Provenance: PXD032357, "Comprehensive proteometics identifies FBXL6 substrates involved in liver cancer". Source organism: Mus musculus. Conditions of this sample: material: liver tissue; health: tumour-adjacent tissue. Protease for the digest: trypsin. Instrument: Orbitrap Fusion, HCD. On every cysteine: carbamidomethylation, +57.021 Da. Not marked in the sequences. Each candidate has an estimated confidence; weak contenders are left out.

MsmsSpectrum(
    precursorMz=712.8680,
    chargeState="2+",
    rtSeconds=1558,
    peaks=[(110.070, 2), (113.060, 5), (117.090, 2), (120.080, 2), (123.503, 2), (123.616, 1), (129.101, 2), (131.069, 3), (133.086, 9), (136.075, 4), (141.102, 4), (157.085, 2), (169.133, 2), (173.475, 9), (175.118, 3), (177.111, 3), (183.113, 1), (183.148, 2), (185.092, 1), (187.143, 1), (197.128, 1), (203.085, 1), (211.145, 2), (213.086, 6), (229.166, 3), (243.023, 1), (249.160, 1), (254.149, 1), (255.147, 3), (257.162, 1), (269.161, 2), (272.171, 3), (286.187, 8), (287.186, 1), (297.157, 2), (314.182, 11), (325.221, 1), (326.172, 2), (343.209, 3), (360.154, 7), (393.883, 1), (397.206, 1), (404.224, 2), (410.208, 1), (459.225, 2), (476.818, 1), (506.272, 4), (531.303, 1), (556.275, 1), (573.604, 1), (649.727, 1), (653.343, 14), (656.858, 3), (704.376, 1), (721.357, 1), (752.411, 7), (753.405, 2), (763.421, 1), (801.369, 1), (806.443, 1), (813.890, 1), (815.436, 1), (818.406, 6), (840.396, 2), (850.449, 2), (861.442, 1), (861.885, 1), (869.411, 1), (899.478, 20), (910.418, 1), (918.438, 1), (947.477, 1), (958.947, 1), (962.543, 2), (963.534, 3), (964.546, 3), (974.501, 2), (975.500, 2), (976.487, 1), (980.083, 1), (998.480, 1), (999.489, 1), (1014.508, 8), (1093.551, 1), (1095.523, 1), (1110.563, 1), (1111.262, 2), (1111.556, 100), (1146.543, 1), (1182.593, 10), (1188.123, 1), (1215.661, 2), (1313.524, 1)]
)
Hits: {"K(gg)APDFVFYAPR": "99%"}
Elemental formula: C68H97N17O17
Theoretical neutral mass: 1423.7248 Da
Mass error: -2.4 ppm
Bonds covered: 10 of 10
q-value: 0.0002
Precursor neutral mass: 1423.721 Da
Interpreted peaks: 1111.556 -> y9 | 899.478 -> y7 | 653.343 -> y5 | 314.182 -> b2 | 1182.593 -> y10 | 286.187 -> a2 | 1014.508 -> y8 | 752.411 -> y6 | 360.154 -> int(PDF) | 213.086 -> int(PD) | 136.075 -> immonium Y | 506.272 -> y4 | 343.209 -> y3 | 272.171 -> y2 | 255.147 -> y2-NH3 | 175.118 -> y1 | 120.080 -> immonium F | 297.157 -> b2-NH3 | 459.225 -> int(PDFV) | 1093.551 -> y9-H2O | 410.208 -> int(VFY) | 185.092 -> int(PD-CO)